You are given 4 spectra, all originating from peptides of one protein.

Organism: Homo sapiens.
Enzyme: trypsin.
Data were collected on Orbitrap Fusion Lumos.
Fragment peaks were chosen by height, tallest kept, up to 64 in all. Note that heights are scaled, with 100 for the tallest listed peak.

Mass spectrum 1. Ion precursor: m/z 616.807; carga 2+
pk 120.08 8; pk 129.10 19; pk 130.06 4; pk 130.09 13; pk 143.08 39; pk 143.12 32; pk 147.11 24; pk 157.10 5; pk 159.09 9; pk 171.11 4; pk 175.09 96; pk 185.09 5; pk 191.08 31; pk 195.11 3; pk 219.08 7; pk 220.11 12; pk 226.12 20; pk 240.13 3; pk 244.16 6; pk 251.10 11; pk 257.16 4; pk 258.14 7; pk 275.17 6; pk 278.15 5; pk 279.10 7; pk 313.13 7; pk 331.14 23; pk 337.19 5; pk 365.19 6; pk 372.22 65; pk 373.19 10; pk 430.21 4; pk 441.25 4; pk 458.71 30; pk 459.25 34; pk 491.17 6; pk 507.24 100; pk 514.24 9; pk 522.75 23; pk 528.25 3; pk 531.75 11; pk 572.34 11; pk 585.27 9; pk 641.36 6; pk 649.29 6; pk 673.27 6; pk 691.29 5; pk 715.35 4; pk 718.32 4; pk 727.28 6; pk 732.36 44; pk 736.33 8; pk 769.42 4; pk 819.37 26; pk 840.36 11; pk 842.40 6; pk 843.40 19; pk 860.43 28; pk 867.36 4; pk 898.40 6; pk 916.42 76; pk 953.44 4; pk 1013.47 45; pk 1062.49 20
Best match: GIW(ox)QC(cam)LSPQK 90%
Fragment annotation:
ion	m/z
y1	147.11
y2	275.17
y3	372.22
y4	459.25
y5	572.34
y7	860.43
y8	1062.49
y8++	531.75
b2	171.11
b3	373.19
y1-H2O	129.10
y1-NH3	130.09
y2-H2O	257.16
y2-NH3	258.14
y4-H2O	441.25
y6-NH3	715.35
y8-H2O++	522.75
a2	143.12
int(W(ox)QC(cam))	491.17
imm. W	159.09

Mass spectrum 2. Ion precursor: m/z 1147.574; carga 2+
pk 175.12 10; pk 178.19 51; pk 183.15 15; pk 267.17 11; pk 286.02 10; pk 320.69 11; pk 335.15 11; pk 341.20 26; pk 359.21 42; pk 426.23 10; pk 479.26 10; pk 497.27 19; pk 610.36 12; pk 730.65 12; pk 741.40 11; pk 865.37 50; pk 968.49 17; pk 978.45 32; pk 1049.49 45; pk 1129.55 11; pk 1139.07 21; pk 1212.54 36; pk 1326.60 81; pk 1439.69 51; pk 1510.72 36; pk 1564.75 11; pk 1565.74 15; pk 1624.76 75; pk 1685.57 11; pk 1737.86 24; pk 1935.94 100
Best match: KMVPTINAINYALGNEMVC(cam)R 99%
Fragment annotation:
ion	m/z
y1	175.12
y2	335.15
y7	865.37
y8	978.45
y9	1049.49
y10	1212.54
y11	1326.60
y12	1439.69
y13	1510.72
y14	1624.76
y15	1737.86
y17	1935.94
y17++	968.49
b3	359.21
b3-H2O	341.20
p-NH3++	1139.07
int(PTINA)	497.27
int(PTINAI)	610.36

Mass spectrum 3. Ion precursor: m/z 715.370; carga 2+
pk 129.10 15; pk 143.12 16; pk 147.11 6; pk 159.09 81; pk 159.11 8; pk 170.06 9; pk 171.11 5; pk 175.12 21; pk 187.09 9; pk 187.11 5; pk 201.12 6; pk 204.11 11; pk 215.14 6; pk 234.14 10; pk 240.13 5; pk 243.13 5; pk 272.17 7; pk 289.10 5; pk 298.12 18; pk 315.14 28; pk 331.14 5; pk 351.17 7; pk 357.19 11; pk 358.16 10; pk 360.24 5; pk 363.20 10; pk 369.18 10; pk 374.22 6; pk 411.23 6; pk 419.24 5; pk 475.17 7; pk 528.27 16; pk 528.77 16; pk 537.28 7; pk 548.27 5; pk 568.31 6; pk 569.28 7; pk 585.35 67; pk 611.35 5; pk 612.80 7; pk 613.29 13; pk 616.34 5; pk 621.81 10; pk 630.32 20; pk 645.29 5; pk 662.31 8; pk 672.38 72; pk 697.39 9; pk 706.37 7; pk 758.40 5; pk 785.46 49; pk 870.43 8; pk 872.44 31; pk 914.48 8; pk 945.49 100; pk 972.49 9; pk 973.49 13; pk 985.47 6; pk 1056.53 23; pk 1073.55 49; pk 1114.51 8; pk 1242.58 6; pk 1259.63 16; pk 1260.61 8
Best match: GIWQC(cam)LSPQK(cam)R 90%
Fragment annotation:
ion	m/z
y1	175.12
y2	360.24
y4	585.35
y5	672.38
y6	785.46
y7	945.49
y8	1073.55
y8++	537.28
y9	1259.63
y9++	630.32
b2	171.11
b3	357.19
b5	645.29
y4-NH3	568.31
y8-NH3	1056.53
y8-H2O++	528.27
y8-NH3++	528.77
y9-NH3++	621.81
a2	143.12
p-H2O++	706.37
int(LS)	201.12
int(QC(cam))	289.10
int(WQ)	315.14
int(PQK(cam))	411.23
int(WQC(cam))	475.17
imm. W	159.09

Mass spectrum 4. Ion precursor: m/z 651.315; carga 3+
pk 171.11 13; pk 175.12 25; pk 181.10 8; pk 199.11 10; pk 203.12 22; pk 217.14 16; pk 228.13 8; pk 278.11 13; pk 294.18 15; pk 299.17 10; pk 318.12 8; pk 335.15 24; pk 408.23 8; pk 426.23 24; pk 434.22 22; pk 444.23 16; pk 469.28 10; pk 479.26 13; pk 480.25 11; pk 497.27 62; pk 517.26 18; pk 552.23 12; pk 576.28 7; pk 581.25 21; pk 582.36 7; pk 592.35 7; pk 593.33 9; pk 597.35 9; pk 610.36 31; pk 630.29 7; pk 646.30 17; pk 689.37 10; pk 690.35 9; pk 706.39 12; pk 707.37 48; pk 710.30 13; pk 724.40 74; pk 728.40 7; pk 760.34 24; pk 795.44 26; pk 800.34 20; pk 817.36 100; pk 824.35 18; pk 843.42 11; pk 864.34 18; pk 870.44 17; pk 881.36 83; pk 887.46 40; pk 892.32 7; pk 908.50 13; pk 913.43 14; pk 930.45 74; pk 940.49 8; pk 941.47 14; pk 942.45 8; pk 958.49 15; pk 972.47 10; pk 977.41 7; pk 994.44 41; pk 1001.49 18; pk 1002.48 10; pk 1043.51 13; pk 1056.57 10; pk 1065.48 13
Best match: PTINAINYALGNEM(ox)VC(cam)R 99%
Fragment annotation:
ion	m/z
y1	175.12
y2	335.15
y3	434.22
y4	581.25
y5	710.30
y6	824.35
y7	881.36
y8	994.44
y9	1065.48
b2	199.11
b4	426.23
b5	497.27
b6	610.36
b7	724.40
b8	887.46
b9	958.49
y2-NH3	318.12
y4-CH4SO	517.26
y5-CH4SO	646.30
y6-CH4SO	760.34
y7-CH4SO	817.36
y7-NH3	864.34
y8-CH4SO	930.45
y8-NH3	977.41
y9-CH4SO	1001.49
b2-H2O	181.10
b3-H2O	294.18
b4-H2O	408.23
b5-H2O	479.26
b5-NH3	480.25
b6-H2O	592.35
b6-NH3	593.33
b7-H2O	706.39
b7-NH3	707.37
b8-NH3	870.44
b9-H2O	940.49
b9-NH3	941.47
a2	171.11
a5	469.28
a6	582.36
int(IN)	228.13
int(NY)	278.11
int(INA)	299.17

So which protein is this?
RPE-retinal G protein-coupled receptor (RGR, P47804).

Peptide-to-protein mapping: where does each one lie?
KMVPTINAINYALGNEMVCR (255-274), PTINAINYALGNEMVCR (258-274), GIWQCLSPQK (275-284), GIWQCLSPQKR (275-285).

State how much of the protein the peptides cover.
Sequence coverage: 31/291 residues, 11%.